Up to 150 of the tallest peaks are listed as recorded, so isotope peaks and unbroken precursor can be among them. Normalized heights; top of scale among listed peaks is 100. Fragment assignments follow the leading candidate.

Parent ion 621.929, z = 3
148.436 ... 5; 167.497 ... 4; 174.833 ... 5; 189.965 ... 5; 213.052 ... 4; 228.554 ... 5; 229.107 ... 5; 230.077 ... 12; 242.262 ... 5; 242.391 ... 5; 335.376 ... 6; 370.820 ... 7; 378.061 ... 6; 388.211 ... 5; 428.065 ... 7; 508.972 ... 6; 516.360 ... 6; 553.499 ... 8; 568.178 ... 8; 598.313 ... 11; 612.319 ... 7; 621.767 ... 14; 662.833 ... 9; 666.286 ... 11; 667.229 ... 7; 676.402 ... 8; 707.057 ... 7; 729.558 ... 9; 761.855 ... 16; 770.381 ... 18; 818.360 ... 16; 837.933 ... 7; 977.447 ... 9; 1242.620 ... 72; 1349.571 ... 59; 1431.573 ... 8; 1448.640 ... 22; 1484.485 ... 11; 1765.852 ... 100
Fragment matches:
m/z 977.447: y8
m/z 1349.571: y11 +EDQ
m/z 1448.640: y12 +V
m/z 230.077: b2 +DN
m/z 666.286: y11-H2O++
m/z 213.052: b2-NH3
Peptide: DNGEVEDQEEKEDAEK - high
Modified residues: none | Elemental formula: C73H114N20O37 | Calculated monoisotopic mass: 1862.7654 Da | Matched intensity: 22% | Backbone bonds with an ion: 4 of 15 | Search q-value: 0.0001 | From protein: SRSF protein kinase 2 (Srpk2, O54781) | Observed mass: 1862.765 Da

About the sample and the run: The analysed material came from Mus musculus. Sample details: material: RNA pull-down eluate from differentiated neuronal cell lysate; extract: desthiobiotinylated RNA affinity purification. The protease here was trypsin. Spectra were acquired on Q Exactive HF. Fragment m/z values are singly charged equivalents where a charge could be assigned, and as recorded otherwise.